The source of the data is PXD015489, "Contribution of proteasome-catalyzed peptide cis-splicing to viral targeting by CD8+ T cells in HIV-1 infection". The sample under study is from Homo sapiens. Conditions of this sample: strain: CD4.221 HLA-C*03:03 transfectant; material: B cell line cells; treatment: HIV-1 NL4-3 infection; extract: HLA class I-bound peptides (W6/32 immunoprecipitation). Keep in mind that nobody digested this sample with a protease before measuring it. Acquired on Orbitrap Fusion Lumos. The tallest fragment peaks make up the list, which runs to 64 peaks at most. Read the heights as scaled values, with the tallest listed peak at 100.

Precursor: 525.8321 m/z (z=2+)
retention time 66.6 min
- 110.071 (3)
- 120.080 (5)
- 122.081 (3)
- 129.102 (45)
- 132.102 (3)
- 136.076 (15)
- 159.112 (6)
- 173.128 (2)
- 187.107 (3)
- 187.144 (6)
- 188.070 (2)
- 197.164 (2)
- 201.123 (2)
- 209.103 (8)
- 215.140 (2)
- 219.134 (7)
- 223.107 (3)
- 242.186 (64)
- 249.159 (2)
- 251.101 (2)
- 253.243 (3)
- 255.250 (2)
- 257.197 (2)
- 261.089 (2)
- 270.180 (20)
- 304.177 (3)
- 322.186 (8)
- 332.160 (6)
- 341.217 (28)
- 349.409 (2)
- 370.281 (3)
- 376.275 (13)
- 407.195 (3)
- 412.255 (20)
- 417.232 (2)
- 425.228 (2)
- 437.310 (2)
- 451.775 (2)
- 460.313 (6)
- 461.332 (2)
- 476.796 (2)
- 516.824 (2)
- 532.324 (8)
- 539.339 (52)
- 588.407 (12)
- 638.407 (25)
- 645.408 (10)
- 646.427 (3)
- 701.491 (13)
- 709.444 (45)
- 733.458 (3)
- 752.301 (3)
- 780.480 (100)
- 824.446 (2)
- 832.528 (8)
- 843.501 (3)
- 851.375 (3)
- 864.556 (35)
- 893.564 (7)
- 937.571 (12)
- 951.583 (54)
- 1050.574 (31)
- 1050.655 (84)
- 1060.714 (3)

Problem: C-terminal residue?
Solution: Leucine or isoleucine (L/I)

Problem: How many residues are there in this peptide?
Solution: 9 residues long.

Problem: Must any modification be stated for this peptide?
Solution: No.

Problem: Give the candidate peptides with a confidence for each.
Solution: VSYLKKISL - high, 99%

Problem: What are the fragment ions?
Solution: 132.102 = y1 | 136.076 = imm(Y) | 159.112 = a2 | 187.107 = b2 | 201.123 = y2-H2O | 219.134 = y2 | 332.160 = b3-H2O | 370.281 = internal LKK | 460.313 = y4 | 516.824 = precursor-H2O^2 | 588.407 = y5 | 701.491 = y6 | 832.528 = b7 | 864.556 = y7 | 951.583 = y8 | 1050.655 = precursor

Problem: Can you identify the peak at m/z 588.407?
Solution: m/z 588.407 is assigned as y5, that is, the last 5 residues (KKISL), charge 1+.

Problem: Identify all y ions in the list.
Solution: y1, y2, y4, y5, y6, y7 and y8.

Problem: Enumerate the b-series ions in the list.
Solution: b2 and b7.